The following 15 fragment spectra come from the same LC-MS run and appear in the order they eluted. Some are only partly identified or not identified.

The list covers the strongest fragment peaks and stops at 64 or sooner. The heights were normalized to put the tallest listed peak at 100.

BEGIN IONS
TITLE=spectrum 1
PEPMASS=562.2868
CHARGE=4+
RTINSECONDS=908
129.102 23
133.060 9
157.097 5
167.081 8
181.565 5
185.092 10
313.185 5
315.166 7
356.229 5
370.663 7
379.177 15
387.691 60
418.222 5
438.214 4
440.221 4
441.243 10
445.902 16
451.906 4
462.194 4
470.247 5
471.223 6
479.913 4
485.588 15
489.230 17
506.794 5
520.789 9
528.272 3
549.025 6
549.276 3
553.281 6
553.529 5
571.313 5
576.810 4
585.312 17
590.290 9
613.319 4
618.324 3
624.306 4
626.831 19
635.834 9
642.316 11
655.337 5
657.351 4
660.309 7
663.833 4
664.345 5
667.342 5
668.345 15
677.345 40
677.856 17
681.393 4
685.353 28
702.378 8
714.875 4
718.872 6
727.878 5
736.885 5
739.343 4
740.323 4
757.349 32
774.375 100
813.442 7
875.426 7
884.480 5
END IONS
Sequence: KADSSPVKAGVETTTPSKQSNN [almost certain, 99%]
Chemical formula: C92H156N28O37
Share of listed intensity explained: 72%
Peak labels: [(129.102, "int. GV-CO"), (133.060, "y1+"), (157.097, "int. GV"), (167.081, "int. SP-H2O"), (185.092, "int. SP"), (313.185, "int. PSK"), (315.166, "b3+"), (356.229, "int. VKAG"), (379.177, "y7-NH3++"), (387.691, "y7++"), (438.214, "y8++"), (441.243, "int. PSKQ"), (462.194, "y4+"), (471.223, "b5-H2O+"), (489.230, "b5+"), (520.789, "b11++"), (585.312, "b12++"), (590.290, "y5+"), (626.831, "b13-H2O++"), (635.834, "b13++"), (642.316, "int. PSKQSN"), (657.351, "a7+"), (667.342, "b20+++"), (677.345, "b14-H2O++"), (685.353, "b7+"), (727.878, "b15-H2O++"), (736.885, "b15++"), (757.349, "y7-NH3+"), (774.375, "y7+"), (813.442, "b8+"), (875.426, "y8+"), (884.480, "b9+")]

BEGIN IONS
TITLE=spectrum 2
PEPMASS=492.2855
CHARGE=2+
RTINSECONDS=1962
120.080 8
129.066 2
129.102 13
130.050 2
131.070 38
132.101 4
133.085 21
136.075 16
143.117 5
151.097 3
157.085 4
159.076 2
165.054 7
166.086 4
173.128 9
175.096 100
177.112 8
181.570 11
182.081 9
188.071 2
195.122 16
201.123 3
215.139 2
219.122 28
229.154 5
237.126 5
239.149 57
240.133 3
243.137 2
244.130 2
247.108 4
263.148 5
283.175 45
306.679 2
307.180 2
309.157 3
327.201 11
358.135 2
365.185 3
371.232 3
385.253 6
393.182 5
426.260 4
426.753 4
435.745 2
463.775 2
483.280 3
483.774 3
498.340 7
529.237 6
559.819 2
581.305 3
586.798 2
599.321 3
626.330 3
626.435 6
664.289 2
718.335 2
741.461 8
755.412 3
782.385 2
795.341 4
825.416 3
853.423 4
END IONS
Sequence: GGQDKIRPL [highly likely, 90%]
Chemical formula: C42H74N14O13
Share of listed intensity explained: 12%
Peak labels: [(132.101, "y1+"), (229.154, "y2+"), (358.135, "b4+"), (371.232, "y6++"), (385.253, "y3+"), (426.260, "y7-H2O++"), (426.753, "y7-NH3++"), (463.775, "y8++"), (483.280, "precursor-H2O++"), (483.774, "precursor-NH3++"), (498.340, "y4+"), (581.305, "b6-H2O+"), (599.321, "b6+"), (626.435, "y5+"), (741.461, "y6+"), (755.412, "b7+")]

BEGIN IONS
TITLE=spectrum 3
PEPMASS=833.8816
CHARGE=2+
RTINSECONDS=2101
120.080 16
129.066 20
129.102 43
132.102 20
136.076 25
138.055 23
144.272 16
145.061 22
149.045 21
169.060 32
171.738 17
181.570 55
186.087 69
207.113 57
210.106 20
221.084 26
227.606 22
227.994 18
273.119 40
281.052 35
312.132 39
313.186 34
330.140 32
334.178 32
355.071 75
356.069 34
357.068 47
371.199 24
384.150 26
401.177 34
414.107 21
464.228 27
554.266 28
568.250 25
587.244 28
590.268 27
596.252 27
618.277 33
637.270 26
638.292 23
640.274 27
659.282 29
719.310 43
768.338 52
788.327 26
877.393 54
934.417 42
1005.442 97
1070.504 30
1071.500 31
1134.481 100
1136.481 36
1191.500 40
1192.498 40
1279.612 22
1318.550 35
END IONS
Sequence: SFVM(ox)HTSAGAEGSGQAL selected as M+1 [almost certain, 98%]
Chemical formula: C69H108N20O26S
Share of listed intensity explained: 42%
Peak labels: [(120.080, "imm(F)"), (132.102, "y1+"), (207.113, "a2+"), (273.119, "int. SGQ"), (313.186, "y3-H2O+"), (330.140, "int. GSGQ"), (334.178, "b3+"), (371.199, "y4-NH3+"), (587.244, "b12-H2O++"), (596.252, "b12++"), (618.277, "b5+"), (659.282, "b14-H2O++"), (719.310, "b6+"), (788.327, "b7-H2O+"), (877.393, "b8+"), (934.417, "b9+"), (1005.442, "b10+"), (1134.481, "b11+"), (1191.500, "b12+"), (1192.498, "b12+ iso1")]

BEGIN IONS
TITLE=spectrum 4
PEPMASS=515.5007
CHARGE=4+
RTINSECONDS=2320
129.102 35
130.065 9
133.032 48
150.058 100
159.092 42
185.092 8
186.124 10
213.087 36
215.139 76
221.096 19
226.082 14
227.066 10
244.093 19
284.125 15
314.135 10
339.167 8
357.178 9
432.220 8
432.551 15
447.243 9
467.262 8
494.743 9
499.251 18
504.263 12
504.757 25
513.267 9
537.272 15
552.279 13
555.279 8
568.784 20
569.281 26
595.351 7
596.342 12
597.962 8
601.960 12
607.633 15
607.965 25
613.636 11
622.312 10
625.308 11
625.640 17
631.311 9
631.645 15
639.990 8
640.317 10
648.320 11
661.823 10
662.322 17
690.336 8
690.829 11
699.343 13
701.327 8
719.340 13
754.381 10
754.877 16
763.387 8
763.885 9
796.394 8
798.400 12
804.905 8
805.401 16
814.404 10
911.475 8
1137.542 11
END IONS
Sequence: QDIKKPAEDEWGKTPDAM [highly likely, 90%]
Chemical formula: C89H139N23O31S
Share of listed intensity explained: 57%
Peak labels: [(150.058, "y1+"), (159.092, "imm(W)"), (185.092, "int. PD-CO"), (186.124, "int. GK"), (213.087, "int. PD"), (221.096, "y2+"), (226.082, "b2-H2O+"), (227.066, "b2-NH3+"), (244.093, "b2+"), (284.125, "int. PDA"), (314.135, "int. TPD"), (339.167, "b3-H2O+"), (357.178, "b3+"), (447.243, "b8-NH3++"), (467.262, "b4-H2O+"), (504.263, "b9-H2O++"), (504.757, "b9-NH3++"), (513.267, "b9++"), (568.784, "b10-H2O++"), (569.281, "b10-NH3++"), (595.351, "b5-H2O+"), (596.342, "b5-NH3+"), (613.636, "b16+++"), (661.823, "b11-H2O++"), (662.322, "y6+"), (690.336, "b12-H2O++"), (690.829, "b12-NH3++"), (699.343, "b12++"), (701.327, "y7-H2O+"), (719.340, "y7+"), (754.381, "b13-H2O++"), (754.877, "b13-NH3++"), (763.387, "b13++"), (763.885, "b13++ iso1"), (804.905, "b14-H2O++"), (805.401, "b14-NH3++"), (1137.542, "b10-NH3+")]

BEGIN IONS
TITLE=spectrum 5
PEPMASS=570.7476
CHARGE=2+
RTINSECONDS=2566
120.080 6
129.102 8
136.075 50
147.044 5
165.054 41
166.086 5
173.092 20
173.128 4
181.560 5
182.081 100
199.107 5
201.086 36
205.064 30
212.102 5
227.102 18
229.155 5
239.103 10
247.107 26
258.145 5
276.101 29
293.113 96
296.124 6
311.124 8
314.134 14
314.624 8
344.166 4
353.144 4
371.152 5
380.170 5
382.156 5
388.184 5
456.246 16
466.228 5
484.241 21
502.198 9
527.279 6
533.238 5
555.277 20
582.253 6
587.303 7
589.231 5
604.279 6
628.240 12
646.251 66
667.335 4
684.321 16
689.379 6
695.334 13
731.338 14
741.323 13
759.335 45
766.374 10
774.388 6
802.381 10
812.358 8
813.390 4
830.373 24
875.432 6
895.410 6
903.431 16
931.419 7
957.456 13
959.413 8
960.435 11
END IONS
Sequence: M(ox)GAPESGLAEY [almost certain, 99%]
Chemical formula: C48H73N11O19S
Share of listed intensity explained: 73%
Peak labels: [(136.075, "imm(Y)"), (173.092, "int. AE-CO"), (182.081, "y1+"), (199.107, "int. PE-CO"), (201.086, "int. AE"), (205.064, "b2+"), (212.102, "b3-CH4SO+"), (227.102, "int. PE"), (258.145, "int. SGL"), (276.101, "b3+"), (293.113, "y2-H2O+"), (296.124, "int. PES-H2O"), (311.124, "y2+"), (314.134, "int. PES"), (382.156, "y3+"), (484.241, "int. PESGL"), (502.198, "b5+"), (555.277, "int. PESGLA"), (582.253, "b7-CH4SO+"), (589.231, "b6+"), (628.240, "b7-H2O+"), (646.251, "b7+"), (695.334, "b8-CH4SO+"), (731.338, "a8+"), (741.323, "b8-H2O+"), (759.335, "b8+"), (766.374, "b9-CH4SO+"), (802.381, "a9+"), (812.358, "b9-H2O+"), (830.373, "b9+"), (895.410, "b10-CH4SO+"), (931.419, "a10+"), (959.413, "b10+")]

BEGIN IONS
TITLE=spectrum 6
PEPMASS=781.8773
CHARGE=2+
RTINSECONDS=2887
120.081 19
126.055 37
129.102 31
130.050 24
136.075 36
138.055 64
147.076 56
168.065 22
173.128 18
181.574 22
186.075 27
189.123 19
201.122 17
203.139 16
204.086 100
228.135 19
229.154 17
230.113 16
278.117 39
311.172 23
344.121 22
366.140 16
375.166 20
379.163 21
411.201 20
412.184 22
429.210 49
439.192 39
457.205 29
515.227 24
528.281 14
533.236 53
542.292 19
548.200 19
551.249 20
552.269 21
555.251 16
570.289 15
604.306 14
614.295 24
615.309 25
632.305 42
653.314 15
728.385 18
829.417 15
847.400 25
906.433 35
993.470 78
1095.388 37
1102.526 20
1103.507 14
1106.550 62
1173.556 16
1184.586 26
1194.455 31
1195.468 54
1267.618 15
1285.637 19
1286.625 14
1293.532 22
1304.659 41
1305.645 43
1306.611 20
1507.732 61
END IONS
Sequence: GGDGGLLSGNEKVTMQ [highly likely, 90%]
Chemical formula: C63H107N19O25S
Share of listed intensity explained: 32%
Peak labels: [(130.050, "y1-NH3+"), (147.076, "y1+"), (228.135, "int. GGL"), (278.117, "y2+"), (344.121, "b5+"), (379.163, "y3+"), (429.210, "a6+"), (439.192, "b6-H2O+"), (457.205, "b6+"), (542.292, "a7+"), (552.269, "b7-H2O+"), (570.289, "b7+"), (906.433, "y8+"), (993.470, "y9+"), (1106.550, "y10+"), (1184.586, "b13+"), (1267.618, "b14-H2O+"), (1285.637, "b14+")]

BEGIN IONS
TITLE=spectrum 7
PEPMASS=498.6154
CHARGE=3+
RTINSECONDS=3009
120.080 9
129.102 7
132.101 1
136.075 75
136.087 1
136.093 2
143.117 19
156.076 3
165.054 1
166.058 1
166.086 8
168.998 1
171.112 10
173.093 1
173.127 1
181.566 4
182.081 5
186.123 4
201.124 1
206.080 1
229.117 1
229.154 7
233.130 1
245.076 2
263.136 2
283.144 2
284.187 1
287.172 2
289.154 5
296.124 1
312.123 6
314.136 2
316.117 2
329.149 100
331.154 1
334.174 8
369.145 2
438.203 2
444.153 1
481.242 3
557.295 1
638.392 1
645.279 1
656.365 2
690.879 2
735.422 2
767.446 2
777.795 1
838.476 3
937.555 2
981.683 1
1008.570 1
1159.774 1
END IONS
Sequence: KLDEAVAEAHLGKL [highly likely, 90%]
Chemical formula: C66H112N18O21
Share of listed intensity explained: 4%
Peak labels: [(132.101, "y1+"), (284.187, "y5++"), (557.295, "b5+"), (638.392, "y6+"), (656.365, "b6+"), (767.446, "y7+"), (838.476, "y8+"), (937.555, "y9+"), (1008.570, "y10+")]

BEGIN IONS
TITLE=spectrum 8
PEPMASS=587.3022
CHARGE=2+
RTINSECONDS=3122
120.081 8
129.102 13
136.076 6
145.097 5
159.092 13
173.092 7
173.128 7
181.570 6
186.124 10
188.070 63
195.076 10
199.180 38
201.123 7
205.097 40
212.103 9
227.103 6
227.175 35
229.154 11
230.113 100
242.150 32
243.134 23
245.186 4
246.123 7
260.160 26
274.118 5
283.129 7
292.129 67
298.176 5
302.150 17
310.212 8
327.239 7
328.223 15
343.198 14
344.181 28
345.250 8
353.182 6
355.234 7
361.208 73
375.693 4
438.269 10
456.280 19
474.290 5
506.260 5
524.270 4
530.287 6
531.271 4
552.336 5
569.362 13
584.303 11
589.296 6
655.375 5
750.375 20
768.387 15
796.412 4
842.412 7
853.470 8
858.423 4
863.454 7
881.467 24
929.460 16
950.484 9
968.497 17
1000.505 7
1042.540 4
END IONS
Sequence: ATGKPEPSISW selected as M+1 [almost certain, 99%]
Chemical formula: C53H81N13O17
Share of listed intensity explained: 39%
Peak labels: [(145.097, "a2+"), (159.092, "imm(W)"), (173.092, "b2+"), (205.097, "y1+"), (212.103, "b3-H2O+"), (230.113, "b3+"), (274.118, "y2-H2O+"), (292.129, "y2+"), (298.176, "int. PSI"), (375.693, "b8-H2O++"), (524.270, "int. PEPSI"), (584.303, "b6+"), (589.296, "y5+"), (750.375, "b8-H2O+"), (768.387, "b8+"), (853.470, "a9+"), (863.454, "b9-H2O+"), (881.467, "b9+"), (950.484, "b10-H2O+"), (968.497, "b10+"), (1000.505, "y9+")]

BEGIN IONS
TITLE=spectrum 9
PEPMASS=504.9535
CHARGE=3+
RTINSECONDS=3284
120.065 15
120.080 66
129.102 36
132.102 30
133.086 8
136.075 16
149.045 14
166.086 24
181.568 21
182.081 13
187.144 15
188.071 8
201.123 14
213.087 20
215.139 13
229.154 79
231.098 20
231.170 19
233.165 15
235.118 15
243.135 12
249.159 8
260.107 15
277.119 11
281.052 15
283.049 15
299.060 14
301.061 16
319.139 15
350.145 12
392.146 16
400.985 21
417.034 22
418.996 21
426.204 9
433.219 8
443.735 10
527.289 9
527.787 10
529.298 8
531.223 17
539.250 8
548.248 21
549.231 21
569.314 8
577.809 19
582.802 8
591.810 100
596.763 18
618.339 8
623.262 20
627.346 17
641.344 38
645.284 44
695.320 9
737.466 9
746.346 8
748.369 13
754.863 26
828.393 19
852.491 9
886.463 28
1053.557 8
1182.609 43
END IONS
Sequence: KRIPIEDGSGEVVL selected as M+1 [highly likely, 90%]
Chemical formula: C66H114N18O22
Share of listed intensity explained: 23%
Peak labels: [(132.102, "y1+"), (231.170, "y2+"), (527.289, "b10++"), (527.787, "b10++ iso1"), (582.802, "b11-H2O++"), (591.810, "b11++"), (641.344, "b12++"), (737.466, "b6+"), (852.491, "b7+"), (1053.557, "b10+"), (1182.609, "b11+")]

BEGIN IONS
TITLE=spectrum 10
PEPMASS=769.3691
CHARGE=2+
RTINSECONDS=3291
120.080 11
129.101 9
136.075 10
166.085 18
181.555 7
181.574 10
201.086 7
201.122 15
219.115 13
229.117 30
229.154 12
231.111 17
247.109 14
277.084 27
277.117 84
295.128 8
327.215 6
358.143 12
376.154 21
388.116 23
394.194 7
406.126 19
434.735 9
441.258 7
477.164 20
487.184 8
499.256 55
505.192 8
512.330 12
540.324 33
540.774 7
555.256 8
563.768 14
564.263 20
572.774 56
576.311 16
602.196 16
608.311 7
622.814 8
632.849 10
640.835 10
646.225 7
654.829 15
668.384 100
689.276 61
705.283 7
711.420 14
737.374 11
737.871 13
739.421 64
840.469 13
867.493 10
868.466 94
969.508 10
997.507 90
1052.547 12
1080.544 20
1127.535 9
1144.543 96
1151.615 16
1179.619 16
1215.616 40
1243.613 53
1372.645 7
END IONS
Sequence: GLRNVQAEEM(ox)VEF [almost certain, 99%]
Chemical formula: C65H104N18O23S
Share of listed intensity explained: 79%
Peak labels: [(120.080, "imm(F)"), (166.085, "y1+"), (201.086, "int. AE"), (201.122, "int. VE-CO"), (219.115, "int. M(ox)V-CO"), (229.117, "int. VE"), (247.109, "int. M(ox)V"), (277.084, "int. EM(ox)"), (277.117, "y2-H2O+"), (295.128, "y2+"), (327.215, "b3+"), (358.143, "int. EM(ox)V-H2O"), (376.154, "int. EM(ox)V"), (388.116, "int. EEM(ox)-H2O"), (394.194, "y3+"), (406.126, "int. EEM(ox)"), (434.735, "b8++"), (441.258, "b4+"), (477.164, "int. AEEM(ox)"), (499.256, "b9++"), (512.330, "a5+"), (540.324, "b5+"), (563.768, "b10-H2O++"), (564.263, "b10-NH3++"), (572.774, "b10++"), (668.384, "b6+"), (737.374, "precursor-CH4SO++"), (737.871, "precursor-CH4SO++ iso1"), (739.421, "b7+"), (840.469, "a8+"), (868.466, "b8+"), (969.508, "a9+"), (997.507, "b9+"), (1080.544, "b10-CH4SO+"), (1144.543, "b10+"), (1179.619, "b11-CH4SO+"), (1215.616, "a11+"), (1243.613, "b11+"), (1372.645, "b12+")]

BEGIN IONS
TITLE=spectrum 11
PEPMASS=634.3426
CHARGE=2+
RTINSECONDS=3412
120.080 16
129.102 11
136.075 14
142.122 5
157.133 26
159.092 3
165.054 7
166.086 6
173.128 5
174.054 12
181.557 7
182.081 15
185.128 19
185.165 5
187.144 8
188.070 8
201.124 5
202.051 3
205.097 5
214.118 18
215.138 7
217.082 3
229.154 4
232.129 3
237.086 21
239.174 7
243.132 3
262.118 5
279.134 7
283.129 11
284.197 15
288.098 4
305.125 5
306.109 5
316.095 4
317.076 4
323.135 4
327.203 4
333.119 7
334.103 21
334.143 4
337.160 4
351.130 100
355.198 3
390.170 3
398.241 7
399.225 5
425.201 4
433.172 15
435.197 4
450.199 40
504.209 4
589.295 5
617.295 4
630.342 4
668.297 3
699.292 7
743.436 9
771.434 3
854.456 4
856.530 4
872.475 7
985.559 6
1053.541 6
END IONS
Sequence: LTGTEKLIETY [highly likely, 90%]
Chemical formula: C57H94N12O20
Share of listed intensity explained: 15%
Peak labels: [(136.075, "imm(Y)"), (182.081, "y1+"), (187.144, "a2+"), (215.138, "b2+"), (283.129, "y2+"), (355.198, "b4-H2O+"), (630.342, "b6+"), (743.436, "b7+"), (856.530, "b8+"), (985.559, "b9+"), (1053.541, "y9+")]

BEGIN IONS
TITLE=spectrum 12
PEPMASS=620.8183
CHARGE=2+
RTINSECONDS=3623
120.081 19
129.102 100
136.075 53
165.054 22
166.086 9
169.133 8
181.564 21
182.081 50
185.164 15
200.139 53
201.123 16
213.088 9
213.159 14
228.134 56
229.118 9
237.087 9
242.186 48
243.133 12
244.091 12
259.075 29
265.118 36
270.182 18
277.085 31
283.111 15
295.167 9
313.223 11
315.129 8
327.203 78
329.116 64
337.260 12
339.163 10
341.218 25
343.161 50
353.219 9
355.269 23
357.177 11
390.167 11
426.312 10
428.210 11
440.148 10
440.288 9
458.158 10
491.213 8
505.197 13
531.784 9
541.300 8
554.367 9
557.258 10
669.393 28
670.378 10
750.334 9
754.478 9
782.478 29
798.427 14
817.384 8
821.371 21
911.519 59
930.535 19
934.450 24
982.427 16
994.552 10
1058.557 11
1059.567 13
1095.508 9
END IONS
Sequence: LKIAQDLEM(ox)Y selected as M+1 [almost certain, 99%]
Chemical formula: C55H90N12O18S
Share of listed intensity explained: 44%
Peak labels: [(136.075, "imm(Y)"), (182.081, "y1+"), (242.186, "b2+"), (265.118, "y2-CH4SO+"), (313.223, "int. KIA"), (315.129, "int. AQD"), (329.116, "y2+"), (337.260, "b3-H2O+"), (355.269, "b3+"), (357.177, "int. QDL"), (390.167, "int. LEM(ox)"), (426.312, "b4+"), (428.210, "int. IAQD"), (440.148, "y3-H2O+"), (458.158, "y3+"), (505.197, "int. DLEM(ox)"), (554.367, "b5+"), (669.393, "b6+"), (750.334, "y6-CH4SO+"), (754.478, "a7+"), (782.478, "b7+"), (821.371, "y7-CH4SO+"), (911.519, "b8+"), (934.450, "y8-CH4SO+"), (994.552, "b9-CH4SO+"), (1058.557, "b9+"), (1059.567, "b9+ iso1")]

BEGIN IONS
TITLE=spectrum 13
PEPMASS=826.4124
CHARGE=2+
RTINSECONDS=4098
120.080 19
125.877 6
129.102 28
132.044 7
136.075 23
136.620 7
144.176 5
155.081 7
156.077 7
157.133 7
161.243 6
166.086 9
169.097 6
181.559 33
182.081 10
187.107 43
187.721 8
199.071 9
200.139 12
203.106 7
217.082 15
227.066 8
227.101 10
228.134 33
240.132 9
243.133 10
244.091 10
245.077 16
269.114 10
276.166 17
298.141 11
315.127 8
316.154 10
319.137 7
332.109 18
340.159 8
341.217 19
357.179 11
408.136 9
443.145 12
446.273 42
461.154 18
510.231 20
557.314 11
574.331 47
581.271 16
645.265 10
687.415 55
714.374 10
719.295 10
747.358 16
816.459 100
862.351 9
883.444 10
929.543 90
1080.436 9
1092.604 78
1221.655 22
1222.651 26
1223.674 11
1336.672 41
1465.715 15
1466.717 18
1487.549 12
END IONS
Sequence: VSEDEYLEIQGITR [almost certain, 99%]
Chemical formula: C71H114N18O27
Share of listed intensity explained: 61%
Peak labels: [(136.075, "imm(Y)"), (169.097, "b2-H2O+"), (187.107, "b2+"), (199.071, "int. SE-H2O"), (217.082, "int. SE"), (227.066, "int. ED-H2O"), (243.133, "int. LE"), (245.077, "int. ED"), (276.166, "y2+"), (298.141, "b3-H2O+"), (316.154, "b3+"), (332.109, "int. SED"), (446.273, "y4+"), (461.154, "int. SEDE"), (574.331, "y5+"), (687.415, "y6+"), (816.459, "y7+"), (929.543, "y8+"), (1092.604, "y9+"), (1221.655, "y10+"), (1222.651, "y10+ iso1"), (1336.672, "y11+"), (1465.715, "y12+"), (1466.717, "y12+ iso1")]

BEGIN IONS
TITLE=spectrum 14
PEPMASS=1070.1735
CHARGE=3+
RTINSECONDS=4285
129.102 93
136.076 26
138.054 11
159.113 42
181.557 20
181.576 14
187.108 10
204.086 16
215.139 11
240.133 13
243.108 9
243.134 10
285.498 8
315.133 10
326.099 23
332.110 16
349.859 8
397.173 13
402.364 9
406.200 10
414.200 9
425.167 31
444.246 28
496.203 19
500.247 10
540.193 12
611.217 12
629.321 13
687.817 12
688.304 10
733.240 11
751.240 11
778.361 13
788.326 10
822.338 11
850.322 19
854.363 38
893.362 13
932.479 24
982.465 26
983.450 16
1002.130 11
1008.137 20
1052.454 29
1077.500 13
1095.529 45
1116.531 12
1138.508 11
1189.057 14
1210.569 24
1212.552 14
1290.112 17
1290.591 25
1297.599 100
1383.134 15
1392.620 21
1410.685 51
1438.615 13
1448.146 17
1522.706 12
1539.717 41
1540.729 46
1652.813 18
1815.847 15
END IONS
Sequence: SVKEGQGFVSEDEYLEISDIKRDQSGEY selected as M+1 [highly likely, 90%]
Chemical formula: C138H211N35O53
Share of listed intensity explained: 55%
Peak labels: [(136.076, "imm(Y)"), (159.113, "a2+"), (187.108, "b2+"), (215.139, "int. LE-CO"), (243.108, "int. GQG"), (243.134, "int. LE"), (332.110, "int. SED"), (406.200, "int. EYL"), (444.246, "b4+"), (629.321, "b6+"), (687.817, "b13-H2O++"), (688.304, "b13-NH3++"), (778.361, "b14++"), (854.363, "y7+"), (932.479, "b9+"), (982.465, "y8+"), (1095.529, "y9+"), (1138.508, "y19++"), (1210.569, "y10+"), (1290.112, "y22++"), (1297.599, "y11+"), (1392.620, "b13+"), (1410.685, "y12+"), (1438.615, "y25-NH3++"), (1522.706, "y13-NH3+"), (1539.717, "y13+"), (1540.729, "y13+ iso1"), (1652.813, "y14+"), (1815.847, "y15+")]

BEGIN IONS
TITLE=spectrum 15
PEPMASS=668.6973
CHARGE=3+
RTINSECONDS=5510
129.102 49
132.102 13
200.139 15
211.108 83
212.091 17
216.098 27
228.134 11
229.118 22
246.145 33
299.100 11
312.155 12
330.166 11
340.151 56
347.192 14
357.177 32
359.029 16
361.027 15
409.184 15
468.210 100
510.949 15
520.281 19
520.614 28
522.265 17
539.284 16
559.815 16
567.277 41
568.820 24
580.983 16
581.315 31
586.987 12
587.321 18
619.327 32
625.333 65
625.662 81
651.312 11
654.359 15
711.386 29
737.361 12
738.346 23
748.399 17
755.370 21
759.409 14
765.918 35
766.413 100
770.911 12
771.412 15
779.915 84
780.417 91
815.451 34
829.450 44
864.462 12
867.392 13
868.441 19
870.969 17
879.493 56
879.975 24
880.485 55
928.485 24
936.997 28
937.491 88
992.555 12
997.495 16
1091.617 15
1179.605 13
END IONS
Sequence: unassigned

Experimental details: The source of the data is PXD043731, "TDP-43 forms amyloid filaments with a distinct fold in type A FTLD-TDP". The sample was sourced from Homo sapiens. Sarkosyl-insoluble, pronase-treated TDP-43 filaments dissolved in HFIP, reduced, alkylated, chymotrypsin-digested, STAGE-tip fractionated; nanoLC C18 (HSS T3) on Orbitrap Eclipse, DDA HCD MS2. The digestion used chymotrypsin. Acquisition: HCD on Orbitrap Eclipse.